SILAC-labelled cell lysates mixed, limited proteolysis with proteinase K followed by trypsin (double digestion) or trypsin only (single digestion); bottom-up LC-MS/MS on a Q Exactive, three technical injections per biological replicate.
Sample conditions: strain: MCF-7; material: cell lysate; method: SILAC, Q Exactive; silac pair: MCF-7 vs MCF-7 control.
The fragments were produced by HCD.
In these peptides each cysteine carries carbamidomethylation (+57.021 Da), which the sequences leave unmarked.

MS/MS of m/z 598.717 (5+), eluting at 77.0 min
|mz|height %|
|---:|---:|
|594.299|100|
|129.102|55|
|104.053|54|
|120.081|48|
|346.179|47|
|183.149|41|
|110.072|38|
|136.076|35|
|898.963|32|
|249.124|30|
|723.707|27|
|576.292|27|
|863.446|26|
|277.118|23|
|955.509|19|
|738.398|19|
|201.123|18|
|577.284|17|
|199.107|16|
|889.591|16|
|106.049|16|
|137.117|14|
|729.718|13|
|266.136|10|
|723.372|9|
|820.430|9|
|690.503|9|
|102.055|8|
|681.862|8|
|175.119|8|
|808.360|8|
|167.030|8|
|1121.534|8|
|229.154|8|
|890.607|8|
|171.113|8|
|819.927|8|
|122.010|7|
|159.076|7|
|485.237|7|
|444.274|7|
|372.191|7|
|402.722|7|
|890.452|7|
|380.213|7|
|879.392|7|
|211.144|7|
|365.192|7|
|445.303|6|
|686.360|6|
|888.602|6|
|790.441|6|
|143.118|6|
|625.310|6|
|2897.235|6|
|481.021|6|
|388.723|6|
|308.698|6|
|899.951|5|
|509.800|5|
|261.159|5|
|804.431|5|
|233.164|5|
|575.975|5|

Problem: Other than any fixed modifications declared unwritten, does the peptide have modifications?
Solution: No reportable modification.

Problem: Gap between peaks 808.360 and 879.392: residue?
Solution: Taking the difference yields 71.032, in agreement with alanine (A), residue mass 71.037.

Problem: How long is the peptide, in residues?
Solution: Residues: 25.

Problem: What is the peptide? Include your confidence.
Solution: ERPPNPIEFLASYLLKNKAQFEDRN 99%

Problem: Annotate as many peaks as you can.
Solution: 594.30 -> b5 | 120.08 -> imm(F) | 346.18 -> b6++ | 183.15 -> internal PI-CO | 136.08 -> imm(Y) | 898.96 -> y15++ | 249.12 -> internal EF-CO | 576.29 -> b5-H2O | 863.45 -> y14++ | 277.12 -> internal EF | 955.51 -> y16++ | 738.40 -> y12++ | 577.28 -> b5-NH3 | 820.43 -> y13++ isotope | 102.06 -> a1 | 681.86 -> y11++ | 808.36 -> y6 | 1121.53 -> y9 | 819.93 -> y13++ | 159.08 -> internal AS | 402.72 -> b7++ | 890.45 -> y15-NH3++ | 879.39 -> y7 | 211.14 -> internal PI | 365.19 -> b3-H2O | 686.36 -> y17+++ | 625.31 -> y10++ | 261.16 -> internal FL | 804.43 -> b7 | 233.16 -> internal FL-CO | 575.98 -> y14+++

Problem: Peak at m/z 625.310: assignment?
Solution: That's y10++ at m/z 625.310, in other words the last 10 residues (KNKAQFEDRN), charge 2+.